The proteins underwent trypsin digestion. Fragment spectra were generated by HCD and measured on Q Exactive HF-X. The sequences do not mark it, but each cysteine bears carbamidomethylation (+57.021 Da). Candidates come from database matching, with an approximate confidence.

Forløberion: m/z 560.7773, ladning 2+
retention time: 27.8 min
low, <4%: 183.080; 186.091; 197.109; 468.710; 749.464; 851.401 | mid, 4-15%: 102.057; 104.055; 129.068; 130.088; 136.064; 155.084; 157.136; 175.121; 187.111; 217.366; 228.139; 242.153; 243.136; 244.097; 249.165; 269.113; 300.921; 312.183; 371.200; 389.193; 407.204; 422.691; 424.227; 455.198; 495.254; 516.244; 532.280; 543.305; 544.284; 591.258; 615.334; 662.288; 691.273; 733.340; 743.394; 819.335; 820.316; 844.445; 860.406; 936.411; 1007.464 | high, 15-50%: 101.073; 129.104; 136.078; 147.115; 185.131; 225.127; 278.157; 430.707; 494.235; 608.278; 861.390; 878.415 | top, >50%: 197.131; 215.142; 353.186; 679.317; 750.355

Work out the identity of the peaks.
147.115 y1+ +K, 278.157 y2+ +M, 407.204 y3+ +E, 494.235 y4+ +S, 608.278 y5+ +N, 679.317 y6+ +A, 750.355 y7+ +A, 878.415 y8+ +Q, 243.136 b2+ +EI, 371.200 b3+ +Q, 129.104 y1-H2O+, 130.088 y1-NH3+, 389.193 y3-H2O+, 591.258 y5-NH3+, 662.288 y6-NH3+, 860.406 y8-H2O+, 861.390 y8-NH3+, 430.707 y8-H2O++, 225.127 b2-H2O+, 353.186 b3-H2O+, 424.227 b4-H2O+, 102.057 a1+, 215.142 a2+, 186.091 int. AN, 242.153 int. IQ, 101.073 imm Q, 104.055 imm M

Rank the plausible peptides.
EIQAANSEMK
Posterior probability: 0.99

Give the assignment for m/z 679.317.
Ion: y6+. m/z: 679.317. Corresponds to the last 6 residues (ANSEMK), charge 1+.